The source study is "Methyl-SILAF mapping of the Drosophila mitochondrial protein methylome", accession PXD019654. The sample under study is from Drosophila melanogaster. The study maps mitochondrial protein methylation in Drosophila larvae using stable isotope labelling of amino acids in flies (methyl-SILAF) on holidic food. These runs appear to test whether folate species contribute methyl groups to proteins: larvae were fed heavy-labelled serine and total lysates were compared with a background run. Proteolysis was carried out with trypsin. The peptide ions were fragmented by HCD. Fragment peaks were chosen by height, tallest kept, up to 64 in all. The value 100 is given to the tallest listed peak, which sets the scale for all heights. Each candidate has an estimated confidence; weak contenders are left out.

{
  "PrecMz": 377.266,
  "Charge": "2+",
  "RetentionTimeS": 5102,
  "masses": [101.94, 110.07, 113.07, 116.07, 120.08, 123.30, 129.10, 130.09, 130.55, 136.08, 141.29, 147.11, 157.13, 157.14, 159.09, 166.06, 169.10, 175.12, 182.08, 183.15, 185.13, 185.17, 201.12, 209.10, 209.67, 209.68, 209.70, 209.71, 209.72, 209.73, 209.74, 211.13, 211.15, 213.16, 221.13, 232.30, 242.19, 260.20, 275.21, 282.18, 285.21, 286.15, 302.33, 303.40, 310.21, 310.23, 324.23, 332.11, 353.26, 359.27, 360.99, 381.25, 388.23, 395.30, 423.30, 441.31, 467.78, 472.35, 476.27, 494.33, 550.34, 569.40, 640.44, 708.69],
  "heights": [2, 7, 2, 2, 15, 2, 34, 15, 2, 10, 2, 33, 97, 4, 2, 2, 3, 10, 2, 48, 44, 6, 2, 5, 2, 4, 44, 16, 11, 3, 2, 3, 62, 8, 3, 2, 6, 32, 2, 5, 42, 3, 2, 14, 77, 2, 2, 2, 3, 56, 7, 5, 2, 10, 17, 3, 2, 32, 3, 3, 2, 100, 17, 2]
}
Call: LAPIVLK - 99%
Modifications: none
Monoisotopic mass: 752.5160 Da
Matched intensity: 77%
Bonds covered: 6 of 6
Source protein: RH17559p (Tom5, Q8IRD0)
Residues: 38-44
Species: Drosophila melanogaster
Neutral mass: 752.517 Da
Stretches of unproven order: none
Assigned peaks:
y1-H2O	129.10
y1-NH3	130.09
y1	147.11
a2	157.13
internal-AP	169.10
internal-PI-CO	183.15
b2	185.13
internal-IV-CO	185.17
internal-PI	211.15
internal-IV	213.16
y2-H2O	242.19
y2	260.20
b3	282.18
y5++	285.21
internal-PIV	310.21
y3	359.27
internal-APIV	381.25
internal-PIVL	423.30
y4	472.35
b5	494.33
y5	569.40
y6	640.44